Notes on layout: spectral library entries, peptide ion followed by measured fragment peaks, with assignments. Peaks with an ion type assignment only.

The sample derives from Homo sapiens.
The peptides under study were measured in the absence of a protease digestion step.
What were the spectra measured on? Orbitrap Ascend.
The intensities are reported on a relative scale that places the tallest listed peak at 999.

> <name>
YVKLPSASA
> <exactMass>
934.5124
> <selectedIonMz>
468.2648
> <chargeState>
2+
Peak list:
136.076  999 "imm(Y)"
159.077  117 "y2-18"
177.087  398 "y2"
235.144  638 "a2"
263.139  99 "b2"
343.162  61 "PSAS internal"
432.209  262 "y5"
504.319  99 "b4"
545.291  82 "y6"
655.378  90 "y7-18"
673.389  529 "y7"
759.440  176 "b7"
772.459  141 "y8"
//
Conf.: high

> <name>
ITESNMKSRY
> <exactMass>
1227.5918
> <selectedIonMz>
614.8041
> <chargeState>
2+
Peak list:
187.144  34 "a2"
197.129  23 "b2-18"
215.140  27 "b2"
326.171  16 "b3-18"
338.184  11 "y2"
425.216  23 "y3"
498.734  22 "y8-18(2+)"
524.269  31 "b9(2+)"
553.313  23 "y4"
684.350  53 "y5"
781.374  14 "y6-17"
798.393  47 "y6"
868.402  22 "y7-17"
885.425  174 "y7"
997.451  19 "y8-17"
1014.470  276 "y8"
1097.507  24 "y9-18"
1115.510  361 "y9"
1228.605  999 "precursor"
//
Conf.: high